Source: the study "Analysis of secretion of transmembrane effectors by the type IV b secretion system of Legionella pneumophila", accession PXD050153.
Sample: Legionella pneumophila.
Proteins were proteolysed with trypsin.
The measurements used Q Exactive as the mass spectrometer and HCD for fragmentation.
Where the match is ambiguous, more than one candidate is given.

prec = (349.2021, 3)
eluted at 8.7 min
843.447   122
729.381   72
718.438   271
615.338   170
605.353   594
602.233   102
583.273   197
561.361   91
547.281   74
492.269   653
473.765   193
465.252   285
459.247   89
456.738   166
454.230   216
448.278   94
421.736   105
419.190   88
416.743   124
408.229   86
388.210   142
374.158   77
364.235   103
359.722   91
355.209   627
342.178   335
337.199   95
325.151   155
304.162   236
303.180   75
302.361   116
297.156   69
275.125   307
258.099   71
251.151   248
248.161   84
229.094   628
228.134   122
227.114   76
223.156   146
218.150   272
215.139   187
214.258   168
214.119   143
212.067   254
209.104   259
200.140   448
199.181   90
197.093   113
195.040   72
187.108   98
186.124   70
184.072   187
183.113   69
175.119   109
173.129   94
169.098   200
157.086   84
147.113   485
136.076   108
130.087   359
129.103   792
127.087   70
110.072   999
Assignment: VNNLLHHAK [high]
Modified residues: none; Chemical formula: C46H76N16O12; Theoretical neutral mass: 1044.5829 Da; Error: +1.5 ppm; Share of listed intensity explained: 69%; Bonds covered: 8 of 8; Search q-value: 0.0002; Measured neutral mass: 1044.584 Da
Fragment ions:
mz,ion
110.072,imm H
129.103,y1-H2O
130.087,y1-NH3
147.113,y1
186.124,a2
197.093,b2-NH3
200.140,y2-H2O
209.104,internal HA
214.119,b2
218.150,y2
223.156,internal LH-CO
228.134,internal NL
229.094,internal NN
251.151,internal LH
275.125,internal HH
303.180,y5++
337.199,y3-H2O
342.178,internal NNL
355.209,y3
359.722,y6++
364.235,internal LLH
388.210,internal LHH
408.229,y7-NH3++
416.743,y7++
459.247,internal LHHA
465.252,y8-NH3++
473.765,y8++
492.269,y4
605.353,y5
718.438,y6